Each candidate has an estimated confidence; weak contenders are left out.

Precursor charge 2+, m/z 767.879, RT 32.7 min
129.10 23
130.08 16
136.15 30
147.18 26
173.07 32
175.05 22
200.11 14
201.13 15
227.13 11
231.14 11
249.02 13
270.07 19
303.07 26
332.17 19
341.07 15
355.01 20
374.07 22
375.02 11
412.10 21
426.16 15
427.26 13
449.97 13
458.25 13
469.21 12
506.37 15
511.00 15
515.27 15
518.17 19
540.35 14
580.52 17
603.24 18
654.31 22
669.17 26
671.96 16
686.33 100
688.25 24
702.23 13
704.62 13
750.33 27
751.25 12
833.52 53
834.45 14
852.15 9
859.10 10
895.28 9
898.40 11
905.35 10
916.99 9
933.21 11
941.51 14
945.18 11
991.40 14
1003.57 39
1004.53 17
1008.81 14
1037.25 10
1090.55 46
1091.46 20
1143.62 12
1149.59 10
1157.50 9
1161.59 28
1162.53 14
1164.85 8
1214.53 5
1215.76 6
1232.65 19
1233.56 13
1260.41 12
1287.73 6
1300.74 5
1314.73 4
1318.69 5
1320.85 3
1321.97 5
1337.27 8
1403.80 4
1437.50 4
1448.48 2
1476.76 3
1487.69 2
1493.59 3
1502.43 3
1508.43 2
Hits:
- SSQAASGLFPAGEANK [very high, 99%]
Calculated mass: 1533.7423 Da; Explained intensity: 43%; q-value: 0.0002; Protein: Zinc finger protein 609 isoform X1 (znf609.S, A0A1L8GT89); Protein's organism: Xenopus laevis; Measured neutral mass: 1533.743 Da; Residues whose order the peaks leave open: G7-L8, P10-A11, G12-E13, A14-N15
Peak assignments: y1 = 147.18, y3 = 332.17, y5 = 518.17, y7 = 686.33, y8 = 833.52, y10 = 1003.57, y11 = 1090.55, y12 = 1161.59, y13 = 1232.65, b2 = 175.05, b3 = 303.07, b4 = 374.07, b8 = 702.23, y1-18 = 129.10, y12-18 = 1143.62, y13-18 = 1214.53, b6-17 = 515.27, y8 iso1 = 834.45, y10 iso1 = 1004.53, y11 iso1 = 1091.46, y12 iso1 = 1162.53, y13 iso1 = 1233.56

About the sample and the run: Species of origin: Xenopus laevis. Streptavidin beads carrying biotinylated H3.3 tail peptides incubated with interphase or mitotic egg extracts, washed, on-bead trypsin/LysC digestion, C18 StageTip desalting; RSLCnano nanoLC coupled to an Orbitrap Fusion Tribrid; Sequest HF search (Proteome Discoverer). Sample conditions: material: egg extract; extract: biotinylated H3.3 N-terminal tail peptide pull-down, streptavidin beads. Digestion of the proteins employed trypsin. Fragment ions were generated by HCD. Low-resolution MS/MS; allow 0.5 m/z on fragment masses.